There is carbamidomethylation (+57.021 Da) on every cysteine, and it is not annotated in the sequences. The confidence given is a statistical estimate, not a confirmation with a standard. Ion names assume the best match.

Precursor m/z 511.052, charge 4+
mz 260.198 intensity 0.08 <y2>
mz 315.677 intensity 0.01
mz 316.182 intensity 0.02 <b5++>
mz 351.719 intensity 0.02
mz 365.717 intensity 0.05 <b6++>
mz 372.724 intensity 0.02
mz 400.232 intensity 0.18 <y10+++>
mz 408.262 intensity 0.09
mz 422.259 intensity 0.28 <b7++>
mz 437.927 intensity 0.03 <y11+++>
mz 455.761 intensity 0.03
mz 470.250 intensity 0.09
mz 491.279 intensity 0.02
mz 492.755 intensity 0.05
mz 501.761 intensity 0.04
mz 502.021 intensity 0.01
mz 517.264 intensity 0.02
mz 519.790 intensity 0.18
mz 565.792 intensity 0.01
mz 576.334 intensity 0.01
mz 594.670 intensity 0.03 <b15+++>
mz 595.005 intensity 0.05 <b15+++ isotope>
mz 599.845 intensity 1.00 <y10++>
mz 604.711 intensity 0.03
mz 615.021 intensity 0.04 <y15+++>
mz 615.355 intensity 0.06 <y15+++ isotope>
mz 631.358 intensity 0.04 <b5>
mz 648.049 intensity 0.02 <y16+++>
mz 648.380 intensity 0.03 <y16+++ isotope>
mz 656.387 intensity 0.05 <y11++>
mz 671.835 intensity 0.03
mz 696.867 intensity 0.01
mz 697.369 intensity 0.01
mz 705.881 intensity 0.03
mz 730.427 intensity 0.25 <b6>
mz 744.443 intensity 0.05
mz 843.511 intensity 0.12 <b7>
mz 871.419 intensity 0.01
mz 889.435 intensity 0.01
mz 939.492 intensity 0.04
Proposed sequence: VVRFEVIPQSIRLEDLK
Assignment confidence: 90%
Close rivals: none close
Mods: none
Chemical formula: C93H157N25O26
Matched intensity: 74%
Cleavages seen: 6 of 16
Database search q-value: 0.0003
Protein: Transmembrane 9 superfamily member 4 (Tm9sf4, Q8BH24)
Protein's organism: Mus musculus
Observed mass: 2040.179 Da
Order not fixed by the main ion series: R3-E5, P8-D15, L16-K17

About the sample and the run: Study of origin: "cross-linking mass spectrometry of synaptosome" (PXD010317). organism=Mus musculus. Sample conditions: run type: fraction series; strain: C57BL/6; material: cerebellum; extract: synaptosome fraction; treatment: DSSO cross-linking; fraction: SCX fraction 19. Digested with trypsin. Fragmentation: CID; instrument: LTQ Orbitrap Elite.